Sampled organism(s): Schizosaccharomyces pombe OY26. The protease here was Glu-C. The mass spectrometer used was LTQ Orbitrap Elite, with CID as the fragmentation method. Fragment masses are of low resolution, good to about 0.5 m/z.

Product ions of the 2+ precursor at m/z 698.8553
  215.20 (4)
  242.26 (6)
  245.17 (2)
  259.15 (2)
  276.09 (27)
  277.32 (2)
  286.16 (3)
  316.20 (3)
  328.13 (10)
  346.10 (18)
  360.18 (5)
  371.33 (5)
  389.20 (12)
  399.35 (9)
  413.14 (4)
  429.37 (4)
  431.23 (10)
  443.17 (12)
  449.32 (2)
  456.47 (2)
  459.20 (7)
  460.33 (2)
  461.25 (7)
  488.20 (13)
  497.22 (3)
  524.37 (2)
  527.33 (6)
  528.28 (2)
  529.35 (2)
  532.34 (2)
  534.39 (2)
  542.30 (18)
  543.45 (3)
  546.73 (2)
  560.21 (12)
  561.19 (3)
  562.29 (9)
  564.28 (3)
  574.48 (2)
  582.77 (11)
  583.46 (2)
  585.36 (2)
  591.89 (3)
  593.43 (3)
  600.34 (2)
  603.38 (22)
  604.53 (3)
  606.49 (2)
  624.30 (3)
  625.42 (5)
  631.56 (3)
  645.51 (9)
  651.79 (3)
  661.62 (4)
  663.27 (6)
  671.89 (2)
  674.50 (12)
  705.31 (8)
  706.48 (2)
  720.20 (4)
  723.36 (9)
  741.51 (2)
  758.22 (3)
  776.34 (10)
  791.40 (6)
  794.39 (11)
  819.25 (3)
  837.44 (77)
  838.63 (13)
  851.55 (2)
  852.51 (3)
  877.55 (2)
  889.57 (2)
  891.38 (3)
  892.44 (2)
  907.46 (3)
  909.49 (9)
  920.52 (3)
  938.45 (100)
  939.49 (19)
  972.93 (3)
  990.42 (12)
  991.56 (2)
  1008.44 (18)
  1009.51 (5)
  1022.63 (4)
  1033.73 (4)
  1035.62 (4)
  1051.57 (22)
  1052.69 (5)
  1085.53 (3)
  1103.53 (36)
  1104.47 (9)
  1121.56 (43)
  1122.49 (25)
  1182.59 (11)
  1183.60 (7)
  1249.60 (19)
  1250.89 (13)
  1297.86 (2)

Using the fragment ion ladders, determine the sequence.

Neutral mass 1395.696 Da (precursor m/z 698.8553, 2+).

Here is the y series, read from the C-terminus and starting from water plus a proton (19.018):
y2 276.09: +257.07 = a gap that fits A + W, or C(+57.02) + P, or E + K/Q, or R + T (order open)
y3 389.20: +113.11 = L/I
y4 488.20: +99.00 = V
y5 603.38: +115.18 = D
y6 674.50: +71.12 = A
y7 837.44: +162.94 = Y
y8 938.45: +101.01 = T
y9 1051.57: +113.12 = L/I
y10 1182.59: +131.02 = M
How far from the last y ion to MH+? 214.11 = a gap that fits D + V, or L/I + T (order open)

b ions: N-terminus first, starting mass one proton (1.007):
b2 215.20: +214.19 = a gap that fits D + V, or L/I + T (order open)
b3 346.10: +130.90 = M
b4 459.20: +113.10 = L/I
b5 560.21: +101.01 = T
b6 723.36: +163.15 = Y
b7 794.39: +71.03 = A
b8 909.49: +115.10 = D
b9 1008.44: +98.95 = V
b10 1121.56: +113.12 = L/I
b11 1249.60: +128.04 = K/Q
Step from the last b ion to MH+ less water: 129.09 = E

The steps fix [214.19]MLTYADVL(K/Q)E, where a mass stands for residues that they leave open. L = Leu or Ile.

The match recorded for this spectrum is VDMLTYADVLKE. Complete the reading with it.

214.19 = VD (calculated 214.095)
Whole peptide: calculated 1395.696 Da, measured 1395.696.

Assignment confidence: very strong
Fragment annotation: 276.09 -> y2 +KE, 389.20 -> y3 +L, 488.20 -> y4 +V, 603.38 -> y5 +D, 674.50 -> y6 +A, 837.44 -> y7 +Y, 938.45 -> y8 +T, 1051.57 -> y9 +L, 1182.59 -> y10 +M, 215.20 -> b2 +VD, 346.10 -> b3 +M, 459.20 -> b4 +L, 560.21 -> b5 +T, 723.36 -> b6 +Y, 794.39 -> b7 +A, 909.49 -> b8 +D, 1008.44 -> b9 +V, 1121.56 -> b10 +L, 1249.60 -> b11 +K, 259.15 -> y2-NH3, 585.36 -> y5-H2O, 920.52 -> y8-H2O, 582.77 -> y10-H2O^2, 328.13 -> b3-H2O, 542.30 -> b5-H2O, 705.31 -> b6-H2O, 776.34 -> b7-H2O, 891.38 -> b8-H2O, 990.42 -> b9-H2O, 1103.53 -> b10-H2O, 431.23 -> a4, 532.34 -> a5, 460.33 -> b4+i, 543.45 -> b5-H2O+i, 561.19 -> b5+i, 604.53 -> y5+i, 706.48 -> b6-H2O+i, 838.63 -> y7+i, 939.49 -> y8+i, 991.56 -> b9-H2O+i, 1009.51 -> b9+i, 1052.69 -> y9+i, 1104.47 -> b10-H2O+i, 1122.49 -> b10+i, 1183.60 -> y10+i